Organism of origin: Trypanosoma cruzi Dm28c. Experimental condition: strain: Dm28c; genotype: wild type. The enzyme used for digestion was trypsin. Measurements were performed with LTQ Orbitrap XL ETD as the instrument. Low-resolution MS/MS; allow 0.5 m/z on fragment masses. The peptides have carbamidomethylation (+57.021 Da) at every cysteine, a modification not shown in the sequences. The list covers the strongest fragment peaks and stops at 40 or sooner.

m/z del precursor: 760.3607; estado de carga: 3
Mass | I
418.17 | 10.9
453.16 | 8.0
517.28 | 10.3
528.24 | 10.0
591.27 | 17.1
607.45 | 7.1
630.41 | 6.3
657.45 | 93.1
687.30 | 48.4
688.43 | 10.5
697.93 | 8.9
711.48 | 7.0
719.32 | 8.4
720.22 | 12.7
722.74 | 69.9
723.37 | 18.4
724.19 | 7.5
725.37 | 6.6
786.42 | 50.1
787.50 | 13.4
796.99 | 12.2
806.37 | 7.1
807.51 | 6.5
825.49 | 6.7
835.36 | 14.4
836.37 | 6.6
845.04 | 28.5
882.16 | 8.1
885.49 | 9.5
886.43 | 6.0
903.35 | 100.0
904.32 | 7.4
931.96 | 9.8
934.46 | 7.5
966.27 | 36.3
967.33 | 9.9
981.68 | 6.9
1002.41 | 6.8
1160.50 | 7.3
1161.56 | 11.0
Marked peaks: 418.17 (y4), 517.28 (y5), 630.41 (y6), 687.30 (y7), 786.42 (y8), 885.49 (y9), 657.45 (y13^2), 722.74 (y14^2), 845.04 (y16^2), 591.27 (b5), 720.22 (b6), 835.36 (b7), 966.27 (b8), 697.93 (b12^2), 796.99 (b14^2), 825.49 (b15^2), 882.16 (b16^2), 688.43 (y7 iso1), 787.50 (y8 iso1), 836.37 (b7 iso1), 886.43 (y9 iso1), 967.33 (b8 iso1)
Putative peptide: YQEAVEDMPCGNVVGLVGVDK
Posterior probability: 99%
Modifications: only the fixed ones | Elemental formula: C97H155N25O34S2 | Calculated mass: 2278.0610 Da | Error: -0.3 ppm | Matched intensity: 67% | Bond coverage: 10 of 20 | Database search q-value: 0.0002 | Organism: Trypanosoma cruzi | Neutral mass: 2278.060 Da